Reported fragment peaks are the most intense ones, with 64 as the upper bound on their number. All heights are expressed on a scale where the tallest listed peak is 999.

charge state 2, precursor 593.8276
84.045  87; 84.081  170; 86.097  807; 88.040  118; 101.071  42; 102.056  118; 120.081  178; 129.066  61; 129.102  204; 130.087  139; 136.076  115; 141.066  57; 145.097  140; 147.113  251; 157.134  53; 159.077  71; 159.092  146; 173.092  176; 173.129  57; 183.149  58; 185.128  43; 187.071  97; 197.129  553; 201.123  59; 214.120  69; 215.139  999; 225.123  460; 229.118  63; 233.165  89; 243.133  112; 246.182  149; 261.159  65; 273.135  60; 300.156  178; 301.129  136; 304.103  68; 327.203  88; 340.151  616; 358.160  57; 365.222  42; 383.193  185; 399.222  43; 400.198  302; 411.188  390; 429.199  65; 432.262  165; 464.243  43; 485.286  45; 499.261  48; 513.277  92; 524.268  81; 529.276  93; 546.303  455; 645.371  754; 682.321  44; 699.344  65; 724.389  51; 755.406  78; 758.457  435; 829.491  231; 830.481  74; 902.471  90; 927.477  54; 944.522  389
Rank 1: ELDALVNWVK (confidence 99%)
PTMs: none
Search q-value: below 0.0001
Interpreted peaks: 84.045 [imm(E-H2O)], 84.081 [imm(K-NH3)], 86.097 [imm(L/I)], 88.040 [imm(D)], 102.056 [a1], 129.102 [y1-H2O], 130.087 [y1-NH3], 147.113 [y1], 157.134 [internal AL-CO], 159.077 [internal DA-CO], 159.092 [imm(W)], 185.128 [internal AL], 187.071 [internal DA], 201.123 [internal LD-CO], 214.120 [internal VN], 215.139 [a2], 225.123 [b2-H2O], 229.118 [internal LD], 243.133 [b2], 246.182 [y2], 273.135 [internal NW-CO], 300.156 [internal LDA], 301.129 [internal NW], 327.203 [internal LVN], 340.151 [b3-H2O], 358.160 [b3], 399.222 [internal DALV], 400.198 [internal VNW], 411.188 [b4-H2O], 429.199 [b4], 432.262 [y3], 524.268 [b5-H2O], 529.276 [y4-NH3], 546.303 [y4], 645.371 [y5], 758.457 [y6], 829.491 [y7], 944.522 [y8]

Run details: Derived from Maribacter sp. MAR_2009_72. The study asks how particle-associated Maribacter strains degrade laminarin without a canonical polysaccharide utilization locus. Maribacter sp. MAR_2009_72 was grown on limiting casamino acids alone or with added laminarin, glucose or galactose, in triplicate cultures, and whole-cell proteomes were compared. Recorded for this sample: strain: MAR_2009_72 (DSM 29384); material: cells; medium: HaHa_100V with 0.3 g/L casamino acids; treatment: galactose; dose: 2 g/L; time: harvest at OD600 0.25. Digestion: trypsin. Fragment spectra were generated by HCD and measured on Q Exactive HF.